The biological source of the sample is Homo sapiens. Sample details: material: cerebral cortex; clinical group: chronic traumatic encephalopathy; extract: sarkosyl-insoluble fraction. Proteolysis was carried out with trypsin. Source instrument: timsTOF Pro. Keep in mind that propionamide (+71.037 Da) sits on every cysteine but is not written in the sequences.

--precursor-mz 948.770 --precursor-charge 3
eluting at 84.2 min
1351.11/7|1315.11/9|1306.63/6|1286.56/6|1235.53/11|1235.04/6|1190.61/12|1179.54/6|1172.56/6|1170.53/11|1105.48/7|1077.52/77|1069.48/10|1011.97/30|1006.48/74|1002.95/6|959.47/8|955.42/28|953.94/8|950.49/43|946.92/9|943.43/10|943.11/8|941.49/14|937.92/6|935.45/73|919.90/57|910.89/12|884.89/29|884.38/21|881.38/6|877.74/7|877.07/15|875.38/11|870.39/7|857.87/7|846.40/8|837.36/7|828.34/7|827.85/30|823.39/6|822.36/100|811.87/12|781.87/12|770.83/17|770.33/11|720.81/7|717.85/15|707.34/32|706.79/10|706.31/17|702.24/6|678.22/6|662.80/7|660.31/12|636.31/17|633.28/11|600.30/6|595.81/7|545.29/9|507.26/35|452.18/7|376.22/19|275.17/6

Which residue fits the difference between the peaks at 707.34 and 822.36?
The gap equals 115.02 and corresponds to aspartate (D), which has a residue mass of 115.03.

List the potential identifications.
1. SEPSSPDHGSSTIEQDLAALDAEMTQK (99%)

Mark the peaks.
y2 275.17, y3 376.22, y4 507.26, y5 636.31, y6 707.34, y7 822.36, y8 935.45, y9 1006.48, y10 1077.52, y11 1190.61, y11 2+ 595.81, y14 2+ 781.87, b14 2+ 706.31, b15 2+ 770.33, b16 2+ 827.85, b17 2+ 884.38, b18 2+ 919.90, b19 2+ 955.42, b20 2+ 1011.97, b21 2+ 1069.48, b24 2+ 1235.04, y22-NH3 2+ 1170.53, b17-H2O 2+ 875.38, b18-H2O 2+ 910.89, b19-NH3 2+ 946.92, b20-H2O 2+ 1002.95, precursor-NH3 3+ 943.11, b17 2+ isotope 884.89

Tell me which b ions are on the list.
b14, b15, b16, b17, b18, b19, b20, b21 and b24.

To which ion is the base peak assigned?
The peak at m/z 822.36 comes from y7, that is, the last 7 residues (DAEMTQK), charge 1+.